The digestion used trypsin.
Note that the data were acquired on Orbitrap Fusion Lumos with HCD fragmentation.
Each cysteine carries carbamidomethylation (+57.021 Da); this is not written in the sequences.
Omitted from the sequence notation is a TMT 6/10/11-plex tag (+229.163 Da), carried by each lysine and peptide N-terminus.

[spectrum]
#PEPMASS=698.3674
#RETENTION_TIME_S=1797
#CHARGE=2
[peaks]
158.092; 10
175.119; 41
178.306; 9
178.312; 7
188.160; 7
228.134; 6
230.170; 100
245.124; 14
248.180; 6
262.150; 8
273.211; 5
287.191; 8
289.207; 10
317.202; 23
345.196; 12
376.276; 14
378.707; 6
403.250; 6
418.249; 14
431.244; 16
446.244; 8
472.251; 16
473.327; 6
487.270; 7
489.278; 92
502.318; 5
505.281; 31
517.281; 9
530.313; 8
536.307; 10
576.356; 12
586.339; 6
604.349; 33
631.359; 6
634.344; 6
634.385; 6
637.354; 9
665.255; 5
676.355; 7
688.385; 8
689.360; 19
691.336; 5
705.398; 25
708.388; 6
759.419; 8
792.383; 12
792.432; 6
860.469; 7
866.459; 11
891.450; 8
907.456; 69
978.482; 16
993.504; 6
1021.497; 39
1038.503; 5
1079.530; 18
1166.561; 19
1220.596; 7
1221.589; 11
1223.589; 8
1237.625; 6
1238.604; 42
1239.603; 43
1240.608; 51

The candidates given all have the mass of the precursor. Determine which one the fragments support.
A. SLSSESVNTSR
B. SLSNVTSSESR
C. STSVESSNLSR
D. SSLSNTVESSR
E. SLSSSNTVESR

C. b and y ion matches: 6 for A, 5 for B, 13 for C, 6 for D and 6 for E.

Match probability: 99%
Annotation: cleaved tag at 230.170 | y4 at 489.278 | b7 at 907.456 | y1 at 175.119 | b8 at 1021.497 | b4 at 604.349 | b3 at 505.281 | b1 at 317.202 | precursor-H2O 2+ at 689.360 | y10 at 1079.530 | y4-NH3 at 472.251 | y9 at 978.482 | b2 at 418.249 | y2-NH3 at 245.124 | a4 at 576.356 | y7 at 792.383 | y1-NH3 at 158.092 | a1 at 289.207 | y8 at 891.450 | y2 at 262.150 | b3-H2O at 487.270 | a8 at 993.504 | internal-NL at 228.134 | b4-H2O at 586.339